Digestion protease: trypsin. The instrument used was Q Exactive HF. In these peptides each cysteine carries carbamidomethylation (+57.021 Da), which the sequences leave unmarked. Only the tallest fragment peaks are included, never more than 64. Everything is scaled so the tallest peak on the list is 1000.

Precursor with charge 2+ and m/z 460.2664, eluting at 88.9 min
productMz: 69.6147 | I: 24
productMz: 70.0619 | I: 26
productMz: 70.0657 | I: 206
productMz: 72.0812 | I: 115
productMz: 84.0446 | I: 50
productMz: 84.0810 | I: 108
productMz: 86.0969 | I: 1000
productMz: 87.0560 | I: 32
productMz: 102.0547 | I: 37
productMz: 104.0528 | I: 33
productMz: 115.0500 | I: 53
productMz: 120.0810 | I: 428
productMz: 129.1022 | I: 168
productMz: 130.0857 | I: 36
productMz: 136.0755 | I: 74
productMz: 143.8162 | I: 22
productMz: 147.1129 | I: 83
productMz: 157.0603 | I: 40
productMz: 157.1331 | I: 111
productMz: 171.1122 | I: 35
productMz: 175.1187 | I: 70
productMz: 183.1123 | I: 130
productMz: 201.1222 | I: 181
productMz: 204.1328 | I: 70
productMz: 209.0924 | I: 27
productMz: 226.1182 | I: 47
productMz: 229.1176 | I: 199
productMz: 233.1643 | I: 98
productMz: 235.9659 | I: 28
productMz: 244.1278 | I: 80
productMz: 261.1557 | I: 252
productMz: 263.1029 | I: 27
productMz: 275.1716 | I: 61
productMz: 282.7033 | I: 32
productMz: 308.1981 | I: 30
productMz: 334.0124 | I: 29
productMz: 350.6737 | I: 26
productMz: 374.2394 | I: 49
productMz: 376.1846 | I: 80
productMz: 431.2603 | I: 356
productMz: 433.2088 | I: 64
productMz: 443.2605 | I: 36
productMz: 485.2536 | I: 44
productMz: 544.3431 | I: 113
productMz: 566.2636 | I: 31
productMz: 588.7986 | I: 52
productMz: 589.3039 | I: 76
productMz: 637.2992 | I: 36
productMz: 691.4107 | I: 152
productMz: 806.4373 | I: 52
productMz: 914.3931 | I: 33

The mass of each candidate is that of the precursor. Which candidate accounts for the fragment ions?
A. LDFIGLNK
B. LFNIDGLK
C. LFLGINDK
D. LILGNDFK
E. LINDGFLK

Which one? A, LDFIGLNK.

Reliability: high
Fragment ions: 147.1129 -> y1, 261.1557 -> y2, 374.2394 -> y3, 431.2603 -> y4, 544.3431 -> y5, 691.4107 -> y6, 806.4373 -> y7, 229.1176 -> b2, 376.1846 -> b3, 129.1022 -> y1-H2O, 130.0857 -> y1-NH3, 244.1278 -> y2-NH3, 201.1222 -> a2, 171.1122 -> internal IG, 263.1029 -> internal DF, 433.2088 -> internal DFIG, 84.0810 -> imm. K-NH3, 86.0969 -> imm. L/I, 87.0560 -> imm. N, 120.0810 -> imm. F